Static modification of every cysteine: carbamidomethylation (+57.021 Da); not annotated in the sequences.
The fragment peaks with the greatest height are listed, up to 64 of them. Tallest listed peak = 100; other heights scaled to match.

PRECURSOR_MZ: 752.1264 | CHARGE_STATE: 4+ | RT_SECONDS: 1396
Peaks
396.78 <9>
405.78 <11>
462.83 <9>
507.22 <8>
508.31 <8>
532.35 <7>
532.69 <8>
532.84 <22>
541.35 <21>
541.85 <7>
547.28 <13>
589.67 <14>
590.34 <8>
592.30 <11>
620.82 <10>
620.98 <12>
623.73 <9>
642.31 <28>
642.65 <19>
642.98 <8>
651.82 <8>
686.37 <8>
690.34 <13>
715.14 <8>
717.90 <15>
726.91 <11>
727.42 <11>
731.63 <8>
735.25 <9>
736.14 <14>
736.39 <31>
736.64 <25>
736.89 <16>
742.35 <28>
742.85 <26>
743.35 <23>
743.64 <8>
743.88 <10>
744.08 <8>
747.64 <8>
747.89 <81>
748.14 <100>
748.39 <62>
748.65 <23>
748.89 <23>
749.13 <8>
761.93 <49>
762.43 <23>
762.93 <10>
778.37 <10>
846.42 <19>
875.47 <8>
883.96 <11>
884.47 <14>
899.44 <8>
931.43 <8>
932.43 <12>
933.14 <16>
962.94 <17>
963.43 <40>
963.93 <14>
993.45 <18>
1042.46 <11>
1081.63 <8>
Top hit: QGGAKRVIISAPSADAPM(ox)FVM(ox)GVNHEKY (probable)
Formula: C131H209N37O40S2 | Calculated mass: 3004.4899 Da | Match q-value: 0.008 | From protein: Glyceraldehyde-3-phosphate dehydrogenase (GAPDH, P04406) | Residues: 113-140 | Taxon: Homo sapiens | Precursor neutral mass: 3004.476 Da | Order not fixed by the main ion series: Q1-I8, I9-A11, P12-A16, P17-M18, F19-V20, G22-V23, N24-Y28
Assignments:
mz,ion
405.78,b8^2
541.35,b11^2
690.34,y5
747.89,p-H2O^4
761.93,b16^2
846.42,y7
883.96,b18^2
962.94,y17^2
993.45,y8
1081.63,b11

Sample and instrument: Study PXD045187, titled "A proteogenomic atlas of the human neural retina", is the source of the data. The sample analysed here came from Homo sapiens. The digesting enzyme was chymotrypsin. Measurements were performed with timsTOF Pro 2 as the instrument. Fragment masses are of low resolution, good to about 0.5 m/z.